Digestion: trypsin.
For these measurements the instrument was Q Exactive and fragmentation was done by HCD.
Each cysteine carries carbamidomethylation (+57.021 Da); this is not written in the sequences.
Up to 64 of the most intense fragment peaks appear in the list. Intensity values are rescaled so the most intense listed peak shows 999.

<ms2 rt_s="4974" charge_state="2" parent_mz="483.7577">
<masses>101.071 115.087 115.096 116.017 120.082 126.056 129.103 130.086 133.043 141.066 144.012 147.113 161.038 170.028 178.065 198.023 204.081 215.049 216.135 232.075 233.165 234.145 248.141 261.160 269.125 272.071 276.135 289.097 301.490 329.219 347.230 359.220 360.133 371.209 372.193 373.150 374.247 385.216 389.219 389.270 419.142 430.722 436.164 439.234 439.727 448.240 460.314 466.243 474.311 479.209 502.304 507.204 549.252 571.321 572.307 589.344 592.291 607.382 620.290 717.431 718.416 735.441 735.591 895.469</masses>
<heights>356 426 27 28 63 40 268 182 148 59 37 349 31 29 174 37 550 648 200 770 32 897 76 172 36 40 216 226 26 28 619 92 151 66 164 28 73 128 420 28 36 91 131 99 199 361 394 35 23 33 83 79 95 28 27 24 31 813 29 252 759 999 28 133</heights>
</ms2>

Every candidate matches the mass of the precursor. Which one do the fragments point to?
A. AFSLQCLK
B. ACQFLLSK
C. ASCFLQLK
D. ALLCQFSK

It is B, ACQFLLSK. b and y ions matched in the spectrum: 3 for A, 12 for B, 3 for C and 4 for D.

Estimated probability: 99%
Fragment matches: 735.44 -> y6, 234.15 -> y2, 607.38 -> y5, 232.08 -> b2, 718.42 -> y6-NH3, 347.23 -> y3, 204.08 -> a2, 389.22 -> int(QFL), 460.31 -> y4, 448.24 -> y7 2+, 101.07 -> Imm-Q, 147.11 -> y1, 129.10 -> y1-H2O, 717.43 -> y6-H2O, 289.10 -> int(CQ), 276.14 -> int(QF), 216.14 -> y2-H2O, 439.73 -> y7-NH3 2+, 130.09 -> y1-NH3, 261.16 -> int(FL), 360.13 -> b3, 133.04 -> Imm-C(cam), 895.47 -> y7, 436.16 -> int(CQF), 439.23 -> y7-H2O 2+, 549.25 -> int(CQFL), 359.22 -> y6-H2O 2+, 502.30 -> int(QFLL), 507.20 -> b4, 248.14 -> int(QF-CO), 374.25 -> int(FLL), 120.08 -> Imm-F, 479.21 -> a4, 233.17 -> int(FL-CO), 592.29 -> a5, 620.29 -> b5, 329.22 -> y3-H2O